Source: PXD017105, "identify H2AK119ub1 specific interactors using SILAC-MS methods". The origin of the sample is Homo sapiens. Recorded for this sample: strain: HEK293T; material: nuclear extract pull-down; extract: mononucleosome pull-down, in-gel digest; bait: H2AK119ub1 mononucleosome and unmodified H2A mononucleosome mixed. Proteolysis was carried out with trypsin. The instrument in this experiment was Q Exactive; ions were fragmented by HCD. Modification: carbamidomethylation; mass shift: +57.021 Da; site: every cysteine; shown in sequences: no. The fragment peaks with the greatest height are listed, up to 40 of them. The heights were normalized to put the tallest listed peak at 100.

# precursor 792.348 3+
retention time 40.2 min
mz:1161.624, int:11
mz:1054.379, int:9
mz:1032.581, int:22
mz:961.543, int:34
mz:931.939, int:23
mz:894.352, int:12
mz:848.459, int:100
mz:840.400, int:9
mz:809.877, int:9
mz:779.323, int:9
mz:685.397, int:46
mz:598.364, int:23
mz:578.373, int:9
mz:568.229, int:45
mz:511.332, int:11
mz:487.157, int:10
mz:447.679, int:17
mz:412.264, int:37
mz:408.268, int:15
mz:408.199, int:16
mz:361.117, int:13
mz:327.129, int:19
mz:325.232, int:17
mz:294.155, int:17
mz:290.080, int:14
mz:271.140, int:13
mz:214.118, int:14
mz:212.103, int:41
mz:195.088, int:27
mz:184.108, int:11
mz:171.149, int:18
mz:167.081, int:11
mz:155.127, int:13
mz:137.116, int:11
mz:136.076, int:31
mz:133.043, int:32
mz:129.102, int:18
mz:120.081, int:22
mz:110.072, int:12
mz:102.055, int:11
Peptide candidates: {"GHVNCPNDCCEAIYSSVSGLK(+8.01)": "99%"}
Elemental formula: C90[13C]6H151N27[15N]2O35S3 | Calculated mass: 2374.0232 Da | Intensity explained: 82% | Bonds covered: 17 of 20 | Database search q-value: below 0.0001 | Protein match: Zinc finger protein 512B (ZNF512B, Q96KM6) | Location: 748-768 | Order not shown by the fragments: G1-H2, P6-N7, G19-L20
Ion assignments: 102.055 [imm E]; 110.072 [imm H]; 133.043 [imm C(cam)]; 136.076 [imm Y]; 137.116 [y1-H2O]; 155.127 [y1]; 184.108 [int. PN-CO]; 195.088 [b2]; 212.103 [int. PN]; 214.118 [int. VN]; 290.080 [int. CE]; 294.155 [b3]; 325.232 [y3]; 327.129 [int. PND]; 361.117 [int. CEA]; 408.199 [b4]; 412.264 [y4]; 447.679 [b8^2]; 487.157 [int. CPND]; 511.332 [y5]; 568.229 [b5]; 598.364 [y6]; 685.397 [y7]; 779.323 [b7]; 848.459 [y8]; 894.352 [b8]; 961.543 [y9]; 1032.581 [y10]; 1054.379 [b9]; 1161.624 [y11]